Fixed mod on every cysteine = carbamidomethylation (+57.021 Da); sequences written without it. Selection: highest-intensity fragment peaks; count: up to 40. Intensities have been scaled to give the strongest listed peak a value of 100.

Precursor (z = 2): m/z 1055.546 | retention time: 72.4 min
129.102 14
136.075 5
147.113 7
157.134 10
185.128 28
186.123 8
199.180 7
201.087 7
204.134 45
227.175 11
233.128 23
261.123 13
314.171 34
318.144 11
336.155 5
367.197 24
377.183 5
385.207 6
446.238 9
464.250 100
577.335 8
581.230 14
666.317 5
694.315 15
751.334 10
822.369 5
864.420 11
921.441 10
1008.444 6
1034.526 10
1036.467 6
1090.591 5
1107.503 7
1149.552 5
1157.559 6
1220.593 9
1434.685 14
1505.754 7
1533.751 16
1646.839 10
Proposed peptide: IAEIADGLGIHDDNVIPYGK (prob. 0.98)
Mods: none
Calculated monoisotopic mass: 2109.0742 Da
Bonds covered: 10 of 19
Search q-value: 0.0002
Residues the ladder does not order: I1-A2, I4-I10, D12-N14
Explained peaks: 129.10 is y1-H2O, 136.08 is Imm-Y, 147.11 is y1, 157.13 is a2, 185.13 is b2, 186.12 is y2-H2O, 201.09 is int AE, 204.13 is y2, 233.13 is int PY-CO, 261.12 is int PY, 314.17 is b3, 318.14 is int PYG, 367.20 is y3, 385.21 is int AEIA, 446.24 is y4-H2O, 464.25 is y4, 577.34 is y5, 1090.59 is b11, 1157.56 is y10, 1434.69 is b14, 1505.75 is a15, 1533.75 is b15, 1646.84 is b16

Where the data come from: This one is from Treponema denticola ATCC 35405. Experimental condition: strain: ATCC 35405. Digestion: trypsin. Which instrument? Q Exactive.